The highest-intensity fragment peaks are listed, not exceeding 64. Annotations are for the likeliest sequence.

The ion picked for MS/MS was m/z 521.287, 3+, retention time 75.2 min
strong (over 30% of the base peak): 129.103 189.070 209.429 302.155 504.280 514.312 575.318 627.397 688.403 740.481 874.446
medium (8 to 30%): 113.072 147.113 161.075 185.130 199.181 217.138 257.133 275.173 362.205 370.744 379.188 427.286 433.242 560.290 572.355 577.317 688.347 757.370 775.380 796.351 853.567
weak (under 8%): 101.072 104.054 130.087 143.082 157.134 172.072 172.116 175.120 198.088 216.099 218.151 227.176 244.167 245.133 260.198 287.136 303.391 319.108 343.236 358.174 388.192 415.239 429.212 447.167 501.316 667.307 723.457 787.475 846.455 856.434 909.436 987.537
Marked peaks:
m/z 147.113: y1 +K
m/z 218.151: y2 +A
m/z 275.173: y3 +G
m/z 362.205: y4 +S
m/z 433.242: y5 +A
m/z 504.280: y6 +A
m/z 575.318: y7 +A
m/z 688.403: y8 +I
m/z 787.475: y9 +V
m/z 343.236: b3 +KLT
m/z 560.290: b5 +GC[+57.0215]
m/z 688.347: b6 +Q
m/z 775.380: b7 +S
m/z 388.192: b7(2+)
m/z 874.446: b8 +V
m/z 987.537: b9 +I
m/z 129.103: y1-H2O
m/z 130.087: y1-NH3
m/z 757.370: b7-H2O
m/z 379.188: b7-H2O(2+)
m/z 856.434: b8-H2O
m/z 429.212: b8-NH3(2+)
m/z 846.455: a8
m/z 143.082: internal-AA
m/z 157.134: internal-IA-CO
m/z 185.130: internal-IA
m/z 198.088: internal-QS-H2O
m/z 216.099: internal-QS
m/z 287.136: internal-AASG
m/z 319.108: internal-TGC[+57.0215]
m/z 447.167: internal-TGC[+57.0215]Q
m/z 101.072: immonium Q
Plausible peptides:
- KLTGC[+57.0215]QSVIAAASGAK (confident, 99%)
PTMs: carbamidomethylation on C5
Theoretical neutral mass: 1560.8294 Da
Share of listed intensity explained: 52%
Protein match: Persulfide dioxygenase ETHE1, mitochondrial (CG30022;CG30023, Q86PD3)
Protein positions: 118-133
Residues whose order the peaks leave open: K1-T3, G4-C5
Probable second peptide in the scan: GMIILNRPK (2+, m/z 521.32): b2 189.070, y2 244.167, b3 302.155, b4 415.239, y4 514.312, y5 627.397, y6 740.481, y7 853.567

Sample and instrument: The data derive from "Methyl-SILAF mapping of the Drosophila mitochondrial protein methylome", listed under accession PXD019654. The sample comes from Drosophila melanogaster. The study maps mitochondrial protein methylation in Drosophila larvae using stable isotope labelling of amino acids in flies (methyl-SILAF) on holidic food. These runs appear to test whether folate species contribute methyl groups to proteins: larvae were fed heavy-labelled serine and total lysates were compared with a background run. For digestion, trypsin was used. Note that fragmentation was by HCD.